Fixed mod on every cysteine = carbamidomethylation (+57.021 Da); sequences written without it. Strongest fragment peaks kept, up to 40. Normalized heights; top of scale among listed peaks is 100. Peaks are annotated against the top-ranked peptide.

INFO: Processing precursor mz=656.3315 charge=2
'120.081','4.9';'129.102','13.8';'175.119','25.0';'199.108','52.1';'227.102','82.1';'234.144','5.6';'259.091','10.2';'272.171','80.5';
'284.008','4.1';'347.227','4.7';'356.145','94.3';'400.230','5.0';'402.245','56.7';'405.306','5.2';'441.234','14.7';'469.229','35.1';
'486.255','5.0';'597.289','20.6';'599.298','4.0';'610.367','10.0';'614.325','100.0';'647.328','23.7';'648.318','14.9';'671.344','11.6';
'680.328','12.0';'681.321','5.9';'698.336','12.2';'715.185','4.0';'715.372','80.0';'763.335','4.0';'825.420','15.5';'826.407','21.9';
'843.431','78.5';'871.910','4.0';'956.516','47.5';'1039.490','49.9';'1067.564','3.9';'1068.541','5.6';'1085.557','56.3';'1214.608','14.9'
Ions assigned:
  175.119 y1
  402.245 y4
  614.325 y6
  715.372 y7
  843.431 y8
  956.516 y9
  1085.557 y10
  1214.608 y11
  227.102 b2
  356.145 b3
  469.229 b4
  597.289 b5
  698.336 b6
  825.420 y8-H2O
  826.407 y8-NH3
  680.328 b6-H2O
  199.108 a2
  441.234 a4
  647.328 precursor-H2O++
  259.091 internal-EE
Best candidate: PEELQTPDGAVR
ID confidence: firm, 99%
Not ruled out: none
Mods: none; Chemical formula: C55H90N16O21; Monoisotopic mass: 1310.6466 Da; Mass error: +1.4 ppm; Protein match: Tigger transposable element-derived protein 5 (TIGD5, Q53EQ6); Position in protein: 389-400; Neutral mass: 1310.648 Da; Residues whose order the peaks leave open: P7-D8, G9-V11

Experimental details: Species: Homo sapiens. The fragments were produced by HCD.